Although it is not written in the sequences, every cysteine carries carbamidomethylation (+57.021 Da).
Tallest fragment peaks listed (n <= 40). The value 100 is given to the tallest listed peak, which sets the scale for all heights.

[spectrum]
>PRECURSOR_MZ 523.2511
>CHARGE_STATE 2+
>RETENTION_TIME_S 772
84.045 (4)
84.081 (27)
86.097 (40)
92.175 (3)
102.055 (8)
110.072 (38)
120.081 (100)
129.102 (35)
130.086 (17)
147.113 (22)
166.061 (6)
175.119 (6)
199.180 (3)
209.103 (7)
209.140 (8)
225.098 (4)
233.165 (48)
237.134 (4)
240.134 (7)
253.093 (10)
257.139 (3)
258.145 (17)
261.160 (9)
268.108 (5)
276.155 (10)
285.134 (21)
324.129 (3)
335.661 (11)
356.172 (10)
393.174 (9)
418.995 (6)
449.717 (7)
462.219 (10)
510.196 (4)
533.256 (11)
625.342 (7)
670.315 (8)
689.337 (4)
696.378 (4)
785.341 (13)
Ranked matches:
- FLDHAGEEK	99%
Mods: none
Formula: C46H68N12O16
Matched intensity: 82%
Bond coverage: 7 of 8
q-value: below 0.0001
Source protein: DNA-binding protein (VSAL_I2145, B6EIG2)
Residues: 102-110
Protein's organism: Aliivibrio salmonicida
Neutral mass: 1044.488 Da
Stretches of unproven order: G6-E7
Peak assignments:
y1: 147.113
y2: 276.155
y4: 462.219
y5: 533.256
y6: 670.315
y6 2+: 335.661
y7: 785.341
y7 2+: 393.174
y8 2+: 449.717
b2: 261.160
y1-H2O: 129.102
y1-NH3: 130.086
y2-H2O: 258.145
a2: 233.165
int(HA): 209.103
int(DH-CO): 225.098
int(DH): 253.093
int(DHA): 324.129
Imm-E-H2O: 84.045
Imm-K-NH3: 84.081
Imm-L/I: 86.097
Imm-E: 102.055
Imm-H: 110.072
Imm-F: 120.081

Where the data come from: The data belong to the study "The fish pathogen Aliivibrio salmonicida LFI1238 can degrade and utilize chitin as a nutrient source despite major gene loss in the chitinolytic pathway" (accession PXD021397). The sample derives from Aliivibrio salmonicida LFI1238. The study tests whether the fish pathogen Aliivibrio salmonicida LFI1238 can degrade and use chitin despite gene decay in its chitinolytic pathway. Proteomics was done on cultures grown on beta-chitin as the sole carbon source, split into supernatant, cell pellet and substrate-bound fractions, to detect the chitinase and lytic polysaccharide monooxygenases. Sample conditions: strain: LFI1238; medium: minimal medium with 1% beta-chitin as sole carbon source; time: mid-exponential phase. Protease for the digest: trypsin. The instrument was Q Exactive, and the fragmentation method was HCD.